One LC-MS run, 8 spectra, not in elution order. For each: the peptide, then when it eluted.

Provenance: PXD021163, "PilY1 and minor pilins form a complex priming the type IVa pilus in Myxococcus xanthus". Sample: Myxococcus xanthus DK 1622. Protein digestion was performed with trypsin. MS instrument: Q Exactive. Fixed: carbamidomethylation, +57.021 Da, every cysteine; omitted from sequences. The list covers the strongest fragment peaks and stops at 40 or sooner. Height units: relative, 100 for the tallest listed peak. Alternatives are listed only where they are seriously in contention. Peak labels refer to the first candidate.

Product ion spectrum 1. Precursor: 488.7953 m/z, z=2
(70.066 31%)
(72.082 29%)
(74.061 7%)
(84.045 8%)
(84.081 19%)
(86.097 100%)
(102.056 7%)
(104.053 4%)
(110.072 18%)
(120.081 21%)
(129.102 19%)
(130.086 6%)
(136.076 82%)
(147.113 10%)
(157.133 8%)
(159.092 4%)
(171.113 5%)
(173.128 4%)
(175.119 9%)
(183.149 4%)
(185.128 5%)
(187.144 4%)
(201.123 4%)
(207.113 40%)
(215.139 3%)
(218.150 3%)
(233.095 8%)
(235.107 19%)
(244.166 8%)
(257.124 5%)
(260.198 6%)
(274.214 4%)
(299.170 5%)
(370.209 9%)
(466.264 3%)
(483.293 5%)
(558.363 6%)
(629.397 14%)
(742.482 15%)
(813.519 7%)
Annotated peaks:
* 84.08 = imm K-NH3
* 86.10 = imm L/I
* 129.10 = y1-H2O
* 130.09 = y1-NH3
* 136.08 = imm Y
* 147.11 = y1
* 157.13 = int(AI-CO)
* 185.13 = int(AI)
* 207.11 = a2
* 235.11 = b2
* 257.12 = int(ANA)
* 260.20 = y2
* 299.17 = int(IAN)
* 370.21 = int(AIAN)
* 558.36 = y5
* 629.40 = y6
* 742.48 = y7
* 813.52 = y8
Likeliest peptide: YAIANALLK
Confidence: 99%
Lower-ranked matches: none
tR = 57.5 min

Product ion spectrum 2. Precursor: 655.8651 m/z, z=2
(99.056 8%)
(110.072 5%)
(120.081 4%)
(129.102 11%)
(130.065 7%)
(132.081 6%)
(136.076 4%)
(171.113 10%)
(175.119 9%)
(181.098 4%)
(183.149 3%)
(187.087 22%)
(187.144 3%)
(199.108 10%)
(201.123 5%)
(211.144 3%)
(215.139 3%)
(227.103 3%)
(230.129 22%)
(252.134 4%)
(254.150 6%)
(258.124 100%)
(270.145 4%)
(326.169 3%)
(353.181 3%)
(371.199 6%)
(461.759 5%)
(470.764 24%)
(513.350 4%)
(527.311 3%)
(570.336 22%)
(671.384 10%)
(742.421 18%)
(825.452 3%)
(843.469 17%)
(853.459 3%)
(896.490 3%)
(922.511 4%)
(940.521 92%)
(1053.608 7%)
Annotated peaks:
* 171.11 = int(AV)
* 175.12 = y1
* 181.10 = int(PT-H2O)
* 183.15 = int(LP-CO)
* 199.11 = int(PT)
* 211.14 = int(LP)
* 230.13 = a2
* 252.13 = int(PTA-H2O)
* 258.12 = b2
* 270.15 = int(PTA)
* 461.76 = y9-H2O²⁺
* 470.76 = y9²⁺
* 527.31 = y10²⁺
* 570.34 = y5
* 671.38 = y6
* 742.42 = y7
* 825.45 = y8-H2O
* 843.47 = y8
* 922.51 = y9-H2O
* 940.52 = y9
* 1053.61 = y10
Likeliest peptide: AWLPTATPQAVR
Confidence: 99%
Lower-ranked matches: none
tR = 56.2 min

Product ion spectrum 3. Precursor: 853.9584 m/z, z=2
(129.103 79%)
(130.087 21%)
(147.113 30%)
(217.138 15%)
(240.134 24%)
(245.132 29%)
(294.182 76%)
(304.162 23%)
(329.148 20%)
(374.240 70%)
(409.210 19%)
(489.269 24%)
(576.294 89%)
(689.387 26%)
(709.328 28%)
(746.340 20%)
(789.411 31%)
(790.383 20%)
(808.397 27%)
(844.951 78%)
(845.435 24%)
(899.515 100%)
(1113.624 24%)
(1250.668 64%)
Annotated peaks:
* 129.10 = y1-H2O
* 130.09 = y1-NH3
* 147.11 = y1
* 329.15 = b3
* 374.24 = y4
* 489.27 = y5
* 576.29 = y6
* 689.39 = y7
* 709.33 = b6
* 790.38 = b7-H2O
* 808.40 = b7
* 844.95 = p-H2O²⁺
* 845.44 = p-NH3²⁺
* 899.52 = y9
* 1113.62 = y11
* 1250.67 = y12
Likeliest peptide: EAQKHDVPIISDGGIK
Confidence: 99%
Lower-ranked matches: none
tR = 34.2 min

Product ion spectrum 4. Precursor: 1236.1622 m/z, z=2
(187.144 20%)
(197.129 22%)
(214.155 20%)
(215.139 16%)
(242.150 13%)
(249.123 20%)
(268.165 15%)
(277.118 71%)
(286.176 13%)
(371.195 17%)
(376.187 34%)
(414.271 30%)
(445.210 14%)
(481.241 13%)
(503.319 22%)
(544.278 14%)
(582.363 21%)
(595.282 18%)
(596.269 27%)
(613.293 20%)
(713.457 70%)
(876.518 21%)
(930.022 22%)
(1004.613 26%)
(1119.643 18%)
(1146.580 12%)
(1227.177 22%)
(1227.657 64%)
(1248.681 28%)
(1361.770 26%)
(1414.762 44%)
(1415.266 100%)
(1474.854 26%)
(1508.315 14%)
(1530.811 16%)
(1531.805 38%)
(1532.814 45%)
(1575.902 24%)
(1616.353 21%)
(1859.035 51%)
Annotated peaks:
* 187.14 = int(TL-CO)
* 197.13 = int(TL-H2O)
* 214.16 = a2
* 215.14 = int(TL)
* 242.15 = b2
* 268.17 = int(PIG)
* 371.20 = b3
* 481.24 = b4-H2O
* 503.32 = y5
* 595.28 = b5-H2O
* 596.27 = b5-NH3
* 613.29 = b5
* 713.46 = y7
* 876.52 = y8
* 930.02 = y16²⁺
* 1004.61 = y9
* 1119.64 = y10
* 1227.66 = p-NH3²⁺
* 1248.68 = y11
* 1361.77 = y12
* 1474.85 = y13
* 1575.90 = y14
* 1859.04 = y16
Likeliest peptide: QIEQNPWTLLEDKYPIGSVIK
Confidence: 99%
Lower-ranked matches: none
tR = 98.6 min

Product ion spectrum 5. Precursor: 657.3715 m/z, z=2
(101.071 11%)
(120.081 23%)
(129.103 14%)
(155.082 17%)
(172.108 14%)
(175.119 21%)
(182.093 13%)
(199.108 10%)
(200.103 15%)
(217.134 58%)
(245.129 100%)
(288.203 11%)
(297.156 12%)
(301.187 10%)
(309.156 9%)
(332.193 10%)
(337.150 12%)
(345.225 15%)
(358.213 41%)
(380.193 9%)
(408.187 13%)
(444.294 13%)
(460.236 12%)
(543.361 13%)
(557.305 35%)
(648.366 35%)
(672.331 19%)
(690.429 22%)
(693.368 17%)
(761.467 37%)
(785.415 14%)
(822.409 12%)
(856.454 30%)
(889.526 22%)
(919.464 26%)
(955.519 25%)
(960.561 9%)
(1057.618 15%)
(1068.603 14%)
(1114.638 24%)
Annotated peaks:
* 101.07 = a1
* 120.08 = imm F
* 155.08 = int(GP)
* 172.11 = a2
* 175.12 = y1
* 182.09 = b2-H2O
* 200.10 = b2
* 288.20 = y2
* 297.16 = int(PAQ)
* 337.15 = b4-NH3
* 345.23 = y3
* 408.19 = b5-NH3
* 444.29 = y4
* 543.36 = y5
* 648.37 = p-H2O²⁺
* 690.43 = y6
* 761.47 = y7
* 889.53 = y8
* 960.56 = y9
* 1057.62 = y10
* 1114.64 = y11
Likeliest peptide: QAGPAQAFVVGLR
Confidence: 99%
Lower-ranked matches: none
tR = 64.0 min

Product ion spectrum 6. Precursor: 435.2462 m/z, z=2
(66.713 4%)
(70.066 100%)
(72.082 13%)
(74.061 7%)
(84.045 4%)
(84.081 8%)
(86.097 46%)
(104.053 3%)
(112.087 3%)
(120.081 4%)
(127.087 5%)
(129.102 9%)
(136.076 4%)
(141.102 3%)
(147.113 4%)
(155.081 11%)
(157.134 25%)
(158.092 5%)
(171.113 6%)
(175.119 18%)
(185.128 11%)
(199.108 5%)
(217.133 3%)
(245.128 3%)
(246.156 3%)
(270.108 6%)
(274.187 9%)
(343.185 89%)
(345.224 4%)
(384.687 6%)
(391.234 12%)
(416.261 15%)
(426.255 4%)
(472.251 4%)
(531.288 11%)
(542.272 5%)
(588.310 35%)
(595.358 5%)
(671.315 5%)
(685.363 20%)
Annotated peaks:
* 70.07 = imm P
* 86.10 = imm L/I
* 112.09 = imm R-NH3
* 127.09 = int(PG-CO)
* 155.08 = int(PG)
* 157.13 = a2
* 158.09 = y1-NH3
* 171.11 = int(GL)
* 175.12 = y1
* 185.13 = b2
* 270.11 = int(PGD)
* 343.19 = y7²⁺
* 345.22 = y3
* 416.26 = y4
* 531.29 = y5
* 588.31 = y6
* 685.36 = y7
Likeliest peptide: LAPGDAGLR
Confidence: 99%
Lower-ranked matches: none
tR = 23.6 min

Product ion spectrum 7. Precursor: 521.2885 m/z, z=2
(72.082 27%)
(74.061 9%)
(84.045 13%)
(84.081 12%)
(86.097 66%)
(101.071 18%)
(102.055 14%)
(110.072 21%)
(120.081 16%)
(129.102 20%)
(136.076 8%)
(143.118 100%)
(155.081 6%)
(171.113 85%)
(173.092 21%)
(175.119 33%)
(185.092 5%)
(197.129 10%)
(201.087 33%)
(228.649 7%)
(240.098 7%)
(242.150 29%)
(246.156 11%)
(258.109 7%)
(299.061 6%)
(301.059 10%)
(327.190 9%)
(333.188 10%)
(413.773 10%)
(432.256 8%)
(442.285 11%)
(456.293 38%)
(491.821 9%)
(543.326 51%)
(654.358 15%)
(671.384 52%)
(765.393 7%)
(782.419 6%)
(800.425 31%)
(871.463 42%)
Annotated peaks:
* 84.05 = imm E-H2O
* 86.10 = imm L/I
* 101.07 = imm Q
* 102.06 = imm E
* 143.12 = a2
* 171.11 = b2
* 173.09 = int(AE-CO)
* 175.12 = y1
* 185.09 = int(SP)
* 201.09 = int(AE)
* 240.10 = int(EQ-H2O)
* 242.15 = b3
* 246.16 = y2
* 258.11 = int(EQ)
* 327.19 = y6-H2O²⁺
* 456.29 = y4
* 543.33 = y5
* 654.36 = y6-NH3
* 671.38 = y6
* 782.42 = y7-H2O
* 800.43 = y7
* 871.46 = y8
Likeliest peptide: GLAEQSPLAR
Confidence: 99%
Lower-ranked matches: none
tR = 30.3 min

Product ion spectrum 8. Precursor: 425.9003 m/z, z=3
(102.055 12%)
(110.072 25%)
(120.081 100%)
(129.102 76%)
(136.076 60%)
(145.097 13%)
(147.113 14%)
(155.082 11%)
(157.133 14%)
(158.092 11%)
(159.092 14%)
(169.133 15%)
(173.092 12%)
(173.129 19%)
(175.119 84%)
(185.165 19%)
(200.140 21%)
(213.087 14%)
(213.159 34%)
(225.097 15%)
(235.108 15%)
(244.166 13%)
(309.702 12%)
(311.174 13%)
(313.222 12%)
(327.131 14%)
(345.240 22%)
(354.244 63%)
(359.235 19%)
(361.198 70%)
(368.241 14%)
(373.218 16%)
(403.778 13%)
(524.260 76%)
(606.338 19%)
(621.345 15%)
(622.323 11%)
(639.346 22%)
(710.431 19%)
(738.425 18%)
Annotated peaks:
* 136.08 = imm Y
* 158.09 = y1-NH3
* 159.09 = imm W
* 175.12 = y1
* 200.14 = b2
* 311.17 = b6-H2O²⁺
* 313.22 = b3
* 327.13 = int(PDN)
* 361.20 = y2
* 524.26 = y3
* 622.32 = b6-NH3
* 639.35 = b6
Likeliest peptide: AKLPDNLYWR
Confidence: 99%
Lower-ranked matches: none
tR = 51.2 min